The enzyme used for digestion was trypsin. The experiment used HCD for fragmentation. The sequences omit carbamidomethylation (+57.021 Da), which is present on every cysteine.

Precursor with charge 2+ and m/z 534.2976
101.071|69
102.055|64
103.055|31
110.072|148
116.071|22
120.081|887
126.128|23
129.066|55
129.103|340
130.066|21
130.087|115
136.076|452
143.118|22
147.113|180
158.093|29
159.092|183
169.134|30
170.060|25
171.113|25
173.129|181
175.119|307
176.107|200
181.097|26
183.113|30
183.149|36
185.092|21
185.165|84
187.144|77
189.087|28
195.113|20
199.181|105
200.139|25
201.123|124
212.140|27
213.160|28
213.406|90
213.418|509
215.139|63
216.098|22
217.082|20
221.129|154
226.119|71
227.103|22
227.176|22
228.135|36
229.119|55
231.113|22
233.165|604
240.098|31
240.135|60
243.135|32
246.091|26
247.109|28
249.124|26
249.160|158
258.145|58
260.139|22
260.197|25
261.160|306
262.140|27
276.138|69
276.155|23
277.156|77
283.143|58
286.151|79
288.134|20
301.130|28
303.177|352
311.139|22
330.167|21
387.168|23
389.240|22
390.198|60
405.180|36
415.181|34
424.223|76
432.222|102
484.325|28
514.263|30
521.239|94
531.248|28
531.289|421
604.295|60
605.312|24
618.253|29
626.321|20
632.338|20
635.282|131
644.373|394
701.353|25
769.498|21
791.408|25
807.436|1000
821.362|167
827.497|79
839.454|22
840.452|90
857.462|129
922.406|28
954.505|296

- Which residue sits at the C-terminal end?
  R, arginine.

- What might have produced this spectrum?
  IFYIVEQR (prob. 99%)

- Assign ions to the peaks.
  807.436 y6, 120.081 F immonium, 233.165 a2, 136.076 Y immonium, 531.289 y4, 644.373 y5, 303.177 y2, 175.119 y1, 261.160 b2, 954.505 y7, 249.160 int YI-28, 201.123 int VE-28, 432.222 y3, 185.165 int IV-28, 286.151 y2-17, 277.156 int YI, 424.223 b3, 101.071 Q immonium, 102.055 E immonium, 283.143 int FY-28, 229.119 int VE, 514.263 y4-17, 158.093 y1-17, 213.160 int IV, 311.139 int FY

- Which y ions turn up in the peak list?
  y1, y2, y3, y4, y5, y6 and y7.

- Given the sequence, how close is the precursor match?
  theoretical_mz=534.2978; error=-0.5 ppm.

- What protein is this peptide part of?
  Histidine--tRNA ligase, mitochondrial (HARS2, P49590, Homo sapiens), residues 390 to 397.

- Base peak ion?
  The peak at m/z 807.436 belongs to y6, i.e. the last 6 residues (YIVEQR), charge 1+.